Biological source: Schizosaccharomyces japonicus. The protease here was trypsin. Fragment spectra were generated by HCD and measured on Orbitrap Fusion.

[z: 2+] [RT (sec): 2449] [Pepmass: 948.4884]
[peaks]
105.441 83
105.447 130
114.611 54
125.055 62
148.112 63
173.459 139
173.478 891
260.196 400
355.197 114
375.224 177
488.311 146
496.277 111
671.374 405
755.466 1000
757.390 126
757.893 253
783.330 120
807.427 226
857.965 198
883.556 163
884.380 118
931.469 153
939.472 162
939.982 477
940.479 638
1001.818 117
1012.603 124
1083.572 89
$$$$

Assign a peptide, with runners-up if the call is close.
[Gln->pyro-Glu]-QATVGDNNTEKPGLLDLK, probability 99%

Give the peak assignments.
mz,ion
260.196,y2+
355.197,int. EKP
375.224,y3+
488.311,y4+
496.277,int. PGLLD
671.374,y12++
755.466,y7+
757.390,y14++
783.330,b8+
883.556,y8+
884.380,b9+
939.472,precursor-H2O++
939.982,precursor-NH3++
940.479,precursor-NH3++ isotope
1012.603,y9+

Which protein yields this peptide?
Acyl-coenzyme A binding protein (acb1, B6JXZ8), residues 83 to 100.

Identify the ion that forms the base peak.
m/z 755.466 corresponds to y7+, i.e. the last 7 residues (PGLLDLK), charge 1+.

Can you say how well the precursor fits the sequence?
Calculation gives m/z 948.4891, hence an error of -0.7 ppm.

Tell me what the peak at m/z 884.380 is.
The peak at m/z 884.380 is the ion b9+, which here means the first 9 residues (QATVGDNNT), charge 1+.